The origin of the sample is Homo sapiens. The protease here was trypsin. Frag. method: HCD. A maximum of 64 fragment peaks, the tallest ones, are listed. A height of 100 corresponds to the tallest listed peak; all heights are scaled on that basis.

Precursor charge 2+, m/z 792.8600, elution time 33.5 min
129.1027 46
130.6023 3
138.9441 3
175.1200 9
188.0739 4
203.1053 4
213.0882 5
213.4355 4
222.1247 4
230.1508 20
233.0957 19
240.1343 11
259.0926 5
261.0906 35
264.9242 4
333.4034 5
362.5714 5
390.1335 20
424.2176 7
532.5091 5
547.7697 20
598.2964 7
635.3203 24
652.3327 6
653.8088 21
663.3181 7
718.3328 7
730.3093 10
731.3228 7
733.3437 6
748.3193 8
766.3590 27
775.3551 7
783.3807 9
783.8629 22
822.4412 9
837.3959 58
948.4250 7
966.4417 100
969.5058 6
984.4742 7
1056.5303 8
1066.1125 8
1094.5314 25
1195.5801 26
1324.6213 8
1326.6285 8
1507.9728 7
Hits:
1) MEETKEAMSEMLR (99%)
Modifications: none
Intensity explained: 70%
Protein match: ADP-ribosylation factor-like protein 13B (ARL13B, Q3SXY8)
Taxon: Homo sapiens
Precursor neutral mass: 1583.705 Da
Matched peaks: {"y1": 175.12, "y5": 635.32, "y6": 766.36, "y7": 837.40, "y8": 966.44, "y9": 1094.53, "y9++": 547.77, "y10": 1195.58, "y10++": 598.30, "y11": 1324.62, "b2": 261.09, "b3": 390.13, "b6": 748.32, "y8-H2O": 948.43, "y11-H2O++": 653.81, "y12-H2O++": 718.33, "b6-H2O": 730.31, "a2": 233.10, "p-H2O++": 783.86, "internal TK": 230.15, "internal EE": 259.09}